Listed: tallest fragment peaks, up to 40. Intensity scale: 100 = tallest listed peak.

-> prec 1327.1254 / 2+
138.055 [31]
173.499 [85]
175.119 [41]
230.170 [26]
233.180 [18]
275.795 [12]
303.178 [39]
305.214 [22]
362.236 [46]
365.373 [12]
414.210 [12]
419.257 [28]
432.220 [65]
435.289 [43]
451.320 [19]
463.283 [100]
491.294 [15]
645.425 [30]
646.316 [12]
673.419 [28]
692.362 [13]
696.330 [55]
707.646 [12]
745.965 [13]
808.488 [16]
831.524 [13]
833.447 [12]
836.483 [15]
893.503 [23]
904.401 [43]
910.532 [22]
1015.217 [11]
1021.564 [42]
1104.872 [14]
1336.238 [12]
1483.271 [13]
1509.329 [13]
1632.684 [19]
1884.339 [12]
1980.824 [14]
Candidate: [TMTpro]-GTPLYGQPSWWGDEEVDEQR (99%)
Modifications: a TMTpro tag on the N-terminus; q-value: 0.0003
Peak identities: y(1) = 175.119, y(2) = 303.178, tag ion = 305.214, b(1) = 362.236, y(3)-H2O = 414.210, y(3) = 432.220, a(2) = 435.289, b(2) = 463.283, a(4) = 645.425, y(5) = 646.316, b(4) = 673.419, a(5) = 808.488, b(5) = 836.483, b(6) = 893.503, y(7) = 904.401, b(7) = 1021.564, y(13) = 1632.684, y(16) = 1980.824

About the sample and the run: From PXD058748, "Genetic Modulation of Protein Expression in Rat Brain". Taxonomy: Rattus norvegicus. Recorded for this sample: material: whole brain. The proteins were cleaved with trypsin. These are HCD spectra acquired on Orbitrap Fusion.